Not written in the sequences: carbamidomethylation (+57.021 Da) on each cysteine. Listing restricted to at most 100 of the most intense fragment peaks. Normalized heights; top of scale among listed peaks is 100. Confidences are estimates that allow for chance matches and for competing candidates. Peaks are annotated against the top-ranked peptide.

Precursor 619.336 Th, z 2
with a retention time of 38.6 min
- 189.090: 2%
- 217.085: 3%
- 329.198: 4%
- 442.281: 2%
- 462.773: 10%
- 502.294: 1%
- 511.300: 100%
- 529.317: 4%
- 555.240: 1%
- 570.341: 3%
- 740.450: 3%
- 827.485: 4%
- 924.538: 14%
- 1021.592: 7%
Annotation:
m/z 329.198: y3
m/z 442.281: y4
m/z 570.341: y5
m/z 740.450: y7
m/z 827.485: y8
m/z 924.538: y9
m/z 462.773: y9^2+
m/z 1021.592: y10
m/z 511.300: y10^2+
m/z 217.085: b2
m/z 502.294: y10-H2O^2+
m/z 189.090: a2
Leading candidate: SEPPSGLQLPGR
Confidence: 0.99
Modified residues: none
Calculated monoisotopic mass: 1236.6463 Da
Intensity explained: 97%
Backbone bonds with an ion: 7 of 11
Protein: Testis-specific protein 10-interacting protein (TSGA10IP, Q3SY00)

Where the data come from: Origin (species): Homo sapiens. Fragmented by HCD.